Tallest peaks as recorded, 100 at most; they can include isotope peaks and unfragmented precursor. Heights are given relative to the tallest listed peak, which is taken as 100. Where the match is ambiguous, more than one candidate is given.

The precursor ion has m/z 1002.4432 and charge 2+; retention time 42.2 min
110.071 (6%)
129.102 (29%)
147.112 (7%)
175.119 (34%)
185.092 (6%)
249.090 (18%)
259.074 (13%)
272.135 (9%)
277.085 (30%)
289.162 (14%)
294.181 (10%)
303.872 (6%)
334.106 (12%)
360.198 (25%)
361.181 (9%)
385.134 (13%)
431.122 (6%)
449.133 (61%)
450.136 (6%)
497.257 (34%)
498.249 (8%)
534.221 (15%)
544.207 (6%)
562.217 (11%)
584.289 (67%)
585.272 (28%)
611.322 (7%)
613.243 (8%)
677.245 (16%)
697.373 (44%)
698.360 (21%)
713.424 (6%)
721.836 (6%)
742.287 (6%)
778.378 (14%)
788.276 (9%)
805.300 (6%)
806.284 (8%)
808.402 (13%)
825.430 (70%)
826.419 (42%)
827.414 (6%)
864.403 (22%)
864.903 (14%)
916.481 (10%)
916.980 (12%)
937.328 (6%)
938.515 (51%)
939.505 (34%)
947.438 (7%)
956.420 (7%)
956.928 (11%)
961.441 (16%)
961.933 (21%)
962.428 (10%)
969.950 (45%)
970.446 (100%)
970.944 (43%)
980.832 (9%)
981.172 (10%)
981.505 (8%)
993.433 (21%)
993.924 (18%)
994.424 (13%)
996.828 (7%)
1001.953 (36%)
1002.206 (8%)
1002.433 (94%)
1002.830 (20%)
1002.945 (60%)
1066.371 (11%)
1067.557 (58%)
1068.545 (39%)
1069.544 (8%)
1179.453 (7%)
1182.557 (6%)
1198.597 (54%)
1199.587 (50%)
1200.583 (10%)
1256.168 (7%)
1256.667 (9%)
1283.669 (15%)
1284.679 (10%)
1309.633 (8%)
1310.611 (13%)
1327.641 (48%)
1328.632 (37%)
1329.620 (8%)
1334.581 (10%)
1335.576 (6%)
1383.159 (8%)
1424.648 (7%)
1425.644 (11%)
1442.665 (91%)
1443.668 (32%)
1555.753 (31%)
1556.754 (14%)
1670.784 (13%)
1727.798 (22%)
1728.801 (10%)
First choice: M(ox)EGDLN(deam)EMEIQLSHANR (firm, 99%)
PTMs: oxidation on M1 and deamidation on N6 | Chemical formula: C80H130N24O32S2 | Monoisotopic mass: 2002.8724 Da | Error: -0.3 ppm
Annotated peaks: y1 at 175.12, y2 at 289.16, y3 at 360.20, y4 at 497.26, y5 at 584.29, y6 at 697.37, y7 at 825.43, y8 at 938.52, y9 at 1067.56, y10 at 1198.60, y11 at 1327.64, y12 at 1442.67, y12++ at 721.84, y13 at 1555.75, y13++ at 778.38, y14 at 1670.78, y15 at 1727.80, y15++ at 864.40, b2 at 277.09, b3 at 334.11, b4 at 449.13, b5 at 562.22, b6 at 677.25, b7 at 806.28, b8 at 937.33, b9 at 1066.37, b10 at 1179.45, y2-NH3 at 272.14, y7-NH3 at 808.40, y11-H2O at 1309.63, y11-NH3 at 1310.61, y12-H2O at 1424.65, y12-NH3 at 1425.64, b2-H2O at 259.07, b4-CH4SO at 385.13, b4-H2O at 431.12, b5-H2O at 544.21, b6-CH4SO at 613.24, b7-CH4SO at 742.29, b7-H2O at 788.28, a2 at 249.09, a5 at 534.22, p-CH4SO++ at 970.45, p-H2O++ at 993.43, imm. H at 110.07, b4 isotope at 450.14, y15++ isotope at 864.90, p-CH4SO++ isotope at 970.94, y12 isotope at 1443.67, y13 isotope at 1556.75, y15 isotope at 1728.80

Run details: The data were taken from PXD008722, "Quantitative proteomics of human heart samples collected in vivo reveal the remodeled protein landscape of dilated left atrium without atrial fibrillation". This one is from Homo sapiens. The enzyme used for digestion was trypsin. The fragmentation method was HCD, and the measurements were made on Q Exactive.